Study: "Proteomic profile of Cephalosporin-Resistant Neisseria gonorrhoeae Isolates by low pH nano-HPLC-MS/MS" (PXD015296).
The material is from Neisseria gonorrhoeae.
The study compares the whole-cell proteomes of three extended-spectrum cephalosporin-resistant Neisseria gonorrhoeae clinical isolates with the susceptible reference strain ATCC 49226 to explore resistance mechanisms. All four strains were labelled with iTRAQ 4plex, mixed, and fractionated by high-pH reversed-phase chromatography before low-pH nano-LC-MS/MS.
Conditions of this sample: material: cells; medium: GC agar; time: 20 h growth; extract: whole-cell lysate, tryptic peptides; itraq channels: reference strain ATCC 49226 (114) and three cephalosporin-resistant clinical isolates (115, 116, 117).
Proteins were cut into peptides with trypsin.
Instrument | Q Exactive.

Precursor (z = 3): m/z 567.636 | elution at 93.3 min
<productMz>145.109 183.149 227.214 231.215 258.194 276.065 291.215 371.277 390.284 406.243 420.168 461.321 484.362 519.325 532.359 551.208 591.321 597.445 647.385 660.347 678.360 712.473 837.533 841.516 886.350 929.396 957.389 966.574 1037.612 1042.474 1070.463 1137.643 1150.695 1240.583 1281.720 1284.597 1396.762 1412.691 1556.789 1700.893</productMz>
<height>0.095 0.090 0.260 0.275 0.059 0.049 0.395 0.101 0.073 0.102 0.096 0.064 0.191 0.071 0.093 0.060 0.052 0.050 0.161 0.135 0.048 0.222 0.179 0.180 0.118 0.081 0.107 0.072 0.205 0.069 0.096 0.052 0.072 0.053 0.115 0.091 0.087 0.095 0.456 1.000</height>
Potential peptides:
* [iTRAQ4plex]-C[Carbamidomethyl]DMIAEAIVAAVK[iTRAQ4plex] with a sodium ion in place of a proton (+21.982 Da); the site is not settled (90%)
Protein: Succinate--CoA ligase [ADP-forming] subunit beta (sucC, Q5F878); Observed mass: 1699.886 Da
Peak assignments:
291.215,y1
390.284,y2
461.321,y3
532.359,y4
966.574,y8
1037.612,y9
1150.695,y10
1396.762,y12
420.168,b2
551.208,b3
886.350,b6
957.389,b7
1240.583,b10
929.396,a7
1700.893,prec
145.109,tag ion